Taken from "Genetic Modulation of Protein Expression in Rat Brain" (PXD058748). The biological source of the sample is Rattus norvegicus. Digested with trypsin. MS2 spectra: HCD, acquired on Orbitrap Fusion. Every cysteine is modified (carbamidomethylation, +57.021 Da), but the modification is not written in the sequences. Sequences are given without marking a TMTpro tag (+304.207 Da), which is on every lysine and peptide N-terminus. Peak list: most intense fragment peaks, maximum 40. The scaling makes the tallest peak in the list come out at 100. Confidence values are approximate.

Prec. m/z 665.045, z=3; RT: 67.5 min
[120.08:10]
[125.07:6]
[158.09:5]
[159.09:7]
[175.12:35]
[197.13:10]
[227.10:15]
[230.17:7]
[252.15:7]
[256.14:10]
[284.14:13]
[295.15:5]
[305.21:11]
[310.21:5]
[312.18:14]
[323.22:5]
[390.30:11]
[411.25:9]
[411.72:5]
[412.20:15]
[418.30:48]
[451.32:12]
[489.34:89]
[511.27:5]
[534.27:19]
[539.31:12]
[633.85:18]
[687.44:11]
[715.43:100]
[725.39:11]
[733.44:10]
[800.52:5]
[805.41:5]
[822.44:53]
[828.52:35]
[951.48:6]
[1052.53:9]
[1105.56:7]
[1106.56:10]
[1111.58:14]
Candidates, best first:
1. LAPELLTEPWQVHR - 99%
PTMs: only the fixed ones
Calculated monoisotopic mass: 1992.1117 Da
Share of listed intensity explained: 80%
Bonds covered: 12 of 13
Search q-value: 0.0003
Protein match: Rhomboid domain-containing protein 3 (Rhbdd3, Q642B3)
Stretches of unproven order: P3-E4
Labelled peaks:
- y1 +R, 175.12
- y2 +H, 312.18
- y3 +V, 411.25
- y4 +Q, 539.31
- y5 +W, 725.39
- y6 +P, 822.44
- y6²⁺, 411.72
- y7 +E, 951.48
- y8 +T, 1052.53
- b1 +L, 418.30
- b2 +A, 489.34
- b4 +PE, 715.43
- b5 +L, 828.52
- y1-NH3, 158.09
- y2-NH3, 295.15
- y6-NH3, 805.41
- a1, 390.30
- a4, 687.44
- a5, 800.52
- PE internal, 227.10
- PW-CO internal, 256.14
- PW internal, 284.14
- PWQ internal, 412.20
- PWQV internal, 511.27
- immonium W, 159.09
- cleaved tag, 305.21